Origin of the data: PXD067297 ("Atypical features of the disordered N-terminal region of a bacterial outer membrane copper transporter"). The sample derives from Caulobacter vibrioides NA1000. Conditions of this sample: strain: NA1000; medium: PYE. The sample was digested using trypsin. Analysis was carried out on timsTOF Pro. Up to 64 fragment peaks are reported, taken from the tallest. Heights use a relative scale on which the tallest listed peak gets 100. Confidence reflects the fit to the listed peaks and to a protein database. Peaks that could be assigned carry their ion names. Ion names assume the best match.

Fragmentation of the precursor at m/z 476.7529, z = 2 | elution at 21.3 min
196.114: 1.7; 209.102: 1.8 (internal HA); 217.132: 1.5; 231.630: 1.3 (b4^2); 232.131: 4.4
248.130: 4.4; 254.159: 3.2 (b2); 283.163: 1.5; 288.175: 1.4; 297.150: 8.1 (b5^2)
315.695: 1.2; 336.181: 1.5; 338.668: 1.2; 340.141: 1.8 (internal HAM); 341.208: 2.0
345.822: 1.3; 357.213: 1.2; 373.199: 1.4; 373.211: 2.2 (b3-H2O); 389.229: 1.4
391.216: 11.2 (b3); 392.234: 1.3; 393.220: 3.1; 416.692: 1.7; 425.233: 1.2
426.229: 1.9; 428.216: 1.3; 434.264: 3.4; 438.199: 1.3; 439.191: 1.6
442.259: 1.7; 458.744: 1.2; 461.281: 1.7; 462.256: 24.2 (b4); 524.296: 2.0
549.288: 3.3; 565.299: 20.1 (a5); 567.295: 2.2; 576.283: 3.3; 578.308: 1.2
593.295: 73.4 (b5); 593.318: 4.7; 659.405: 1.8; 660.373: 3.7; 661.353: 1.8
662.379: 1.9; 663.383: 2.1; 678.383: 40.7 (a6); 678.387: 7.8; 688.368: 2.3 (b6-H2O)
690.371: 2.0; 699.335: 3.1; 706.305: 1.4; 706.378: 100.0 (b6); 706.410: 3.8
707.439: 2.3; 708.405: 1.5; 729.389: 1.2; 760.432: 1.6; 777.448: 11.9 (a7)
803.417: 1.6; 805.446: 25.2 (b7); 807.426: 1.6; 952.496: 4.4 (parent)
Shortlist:
- RPHAMLVE	fairly confident
PTMs: none
Elemental formula: C41H69N13O11S
Precursor mass error: -5.0 ppm
Share of listed intensity explained: 76%
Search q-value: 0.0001
Organism: Caulobacter vibrioides
Neutral mass: 951.491 Da
Order taken from the database: R1-P2